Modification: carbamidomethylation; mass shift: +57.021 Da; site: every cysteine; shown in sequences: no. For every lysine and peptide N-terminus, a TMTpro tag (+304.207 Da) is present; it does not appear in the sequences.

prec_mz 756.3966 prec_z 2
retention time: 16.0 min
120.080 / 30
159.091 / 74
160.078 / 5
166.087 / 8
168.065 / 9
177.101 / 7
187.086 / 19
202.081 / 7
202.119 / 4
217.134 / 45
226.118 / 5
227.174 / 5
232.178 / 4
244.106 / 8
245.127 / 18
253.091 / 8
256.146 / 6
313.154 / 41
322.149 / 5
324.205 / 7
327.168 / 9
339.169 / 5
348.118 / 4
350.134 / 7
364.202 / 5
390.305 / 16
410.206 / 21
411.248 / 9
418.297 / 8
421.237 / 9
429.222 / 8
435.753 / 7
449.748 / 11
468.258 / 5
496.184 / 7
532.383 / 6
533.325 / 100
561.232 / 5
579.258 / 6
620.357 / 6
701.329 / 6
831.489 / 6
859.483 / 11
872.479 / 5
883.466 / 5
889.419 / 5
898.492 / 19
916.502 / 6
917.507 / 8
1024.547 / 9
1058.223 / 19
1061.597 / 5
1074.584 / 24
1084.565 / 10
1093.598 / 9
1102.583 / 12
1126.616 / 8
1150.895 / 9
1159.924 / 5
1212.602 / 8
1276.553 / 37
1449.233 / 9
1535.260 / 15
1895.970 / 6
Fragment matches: y1 at 166.087; y2 at 313.154; y3 at 410.206; b1 at 418.297; b2 at 533.325; b5 at 859.483; b6 at 916.502; b7 at 1102.583; b6-H2O at 898.492; b7-H2O at 1084.565; a1 at 390.305; a5 at 831.489; a7 at 1074.584; internal-PF-CO at 217.134; internal-PQ at 226.118; internal-GW at 244.106; internal-PF at 245.127; internal-PQT at 327.168; immonium F at 120.080; immonium W at 159.091
Sequence: IDPQTGWPFF - 0.99
Mass error: +0.4 ppm
Matched intensity: 57%
Bonds covered: 7 of 9
Protein match: BAG family molecular chaperone regulator 3 (BAG3, O95817)
Position in protein: 30-39
Protein's organism: Homo sapiens
Termini: one end was not made by the enzyme
Order taken from the database: P3-T5

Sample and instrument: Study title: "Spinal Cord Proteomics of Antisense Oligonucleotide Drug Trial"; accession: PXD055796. The specimen is from Homo sapiens. Cleaved with trypsin. MS2 spectra: HCD, acquired on Orbitrap Astral.